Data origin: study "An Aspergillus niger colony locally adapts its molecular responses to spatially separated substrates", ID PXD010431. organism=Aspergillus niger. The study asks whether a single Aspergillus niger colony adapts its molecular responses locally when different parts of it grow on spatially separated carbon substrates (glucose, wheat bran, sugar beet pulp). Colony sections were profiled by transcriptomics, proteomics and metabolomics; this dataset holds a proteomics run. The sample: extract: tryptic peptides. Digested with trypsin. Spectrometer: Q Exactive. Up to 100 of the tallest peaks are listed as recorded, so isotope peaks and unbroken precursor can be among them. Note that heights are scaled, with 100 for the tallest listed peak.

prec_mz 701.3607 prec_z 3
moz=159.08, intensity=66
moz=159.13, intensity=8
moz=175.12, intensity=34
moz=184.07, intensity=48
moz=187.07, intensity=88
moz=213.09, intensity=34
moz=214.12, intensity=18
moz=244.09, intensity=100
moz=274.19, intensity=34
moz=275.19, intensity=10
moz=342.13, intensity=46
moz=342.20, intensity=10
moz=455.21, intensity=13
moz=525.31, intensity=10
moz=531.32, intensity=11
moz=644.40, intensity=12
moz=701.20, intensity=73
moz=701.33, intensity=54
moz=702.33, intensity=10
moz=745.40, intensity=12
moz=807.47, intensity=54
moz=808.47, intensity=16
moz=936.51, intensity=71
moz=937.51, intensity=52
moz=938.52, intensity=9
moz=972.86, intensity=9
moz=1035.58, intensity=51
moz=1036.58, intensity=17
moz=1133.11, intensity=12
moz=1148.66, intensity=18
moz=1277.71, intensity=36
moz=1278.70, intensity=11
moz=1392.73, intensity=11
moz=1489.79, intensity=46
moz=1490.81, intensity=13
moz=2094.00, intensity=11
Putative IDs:
1) DAGVGVNPDELVEYIKEVR [99%]
Mods: none
Chemical formula: C92H148N24O32
Theoretical neutral mass: 2101.0691 Da
Mass error: -4.2 ppm
Explained intensity: 78%
Backbone bonds with an ion: 13 of 18
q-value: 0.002
Organism: Aspergillus niger
Peptide ends: one end was not made by the enzyme
Peak assignments: [(244.09, "b3"), (187.07, "b2"), (936.51, "y7"), (159.08, "a2"), (807.47, "y6"), (937.51, "y7 isotope"), (1035.58, "y8"), (342.13, "int PDE"), (1489.79, "y12"), (1277.71, "y10"), (274.19, "y2"), (175.12, "y1"), (213.09, "int PD"), (1148.66, "y9"), (214.12, "int VN"), (1036.58, "y8 isotope"), (808.47, "y6 isotope"), (455.21, "int PDEL"), (644.40, "y5"), (745.40, "y12++"), (531.32, "y4"), (1278.70, "y10 isotope"), (1392.73, "y11"), (275.19, "y2 isotope"), (342.20, "int ELV"), (938.52, "y7 2nd isotope")]